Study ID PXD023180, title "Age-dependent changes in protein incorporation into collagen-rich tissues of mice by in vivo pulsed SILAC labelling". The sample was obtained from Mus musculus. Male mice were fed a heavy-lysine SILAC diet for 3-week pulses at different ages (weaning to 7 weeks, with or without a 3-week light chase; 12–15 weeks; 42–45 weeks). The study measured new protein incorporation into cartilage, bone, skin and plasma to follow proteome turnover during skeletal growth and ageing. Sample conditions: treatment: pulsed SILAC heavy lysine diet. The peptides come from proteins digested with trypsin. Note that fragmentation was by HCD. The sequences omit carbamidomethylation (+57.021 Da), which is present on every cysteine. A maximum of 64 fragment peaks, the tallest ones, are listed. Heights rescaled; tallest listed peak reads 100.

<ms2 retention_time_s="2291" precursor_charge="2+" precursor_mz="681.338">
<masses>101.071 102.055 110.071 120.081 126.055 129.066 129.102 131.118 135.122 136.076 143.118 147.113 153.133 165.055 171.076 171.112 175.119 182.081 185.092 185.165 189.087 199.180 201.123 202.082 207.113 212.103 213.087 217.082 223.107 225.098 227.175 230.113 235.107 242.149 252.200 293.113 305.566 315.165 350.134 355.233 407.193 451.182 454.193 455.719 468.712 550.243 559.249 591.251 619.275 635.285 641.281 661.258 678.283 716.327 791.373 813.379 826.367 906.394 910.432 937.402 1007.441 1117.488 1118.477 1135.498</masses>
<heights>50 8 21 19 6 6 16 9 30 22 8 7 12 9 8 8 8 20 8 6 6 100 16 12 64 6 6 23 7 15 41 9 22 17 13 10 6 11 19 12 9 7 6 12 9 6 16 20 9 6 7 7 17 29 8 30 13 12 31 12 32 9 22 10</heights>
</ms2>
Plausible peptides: {"ILQTDLSHSGQY": "99%"}
Elemental formula: C59H92N16O21 | Matched intensity: 44% | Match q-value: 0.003 | Protein: Titin (Ttn, A2ASS6) | Residues: 7122-7133 | Taxon: Mus musculus | Precursor neutral mass: 1360.661 Da | Peptide ends: one end was not made by the enzyme | Order not fixed by the main ion series: S9-Q11
Fragment annotation:
mz,ion
182.081,y1 +Y
454.193,y4 +SGQ
591.251,y5 +H
678.283,y6 +S
791.373,y7 +L
906.394,y8 +D
1007.441,y9 +T
1135.498,y10 +Q
227.175,b2 +IL
355.233,b3 +Q
293.113,y2-NH3
350.134,y3-NH3
661.258,y6-NH3
1117.488,y10-H2O
1118.477,y10-NH3
559.249,y10-H2O^2+
199.180,a2
101.071,imm(Q)
110.071,imm(H)
136.076,imm(Y)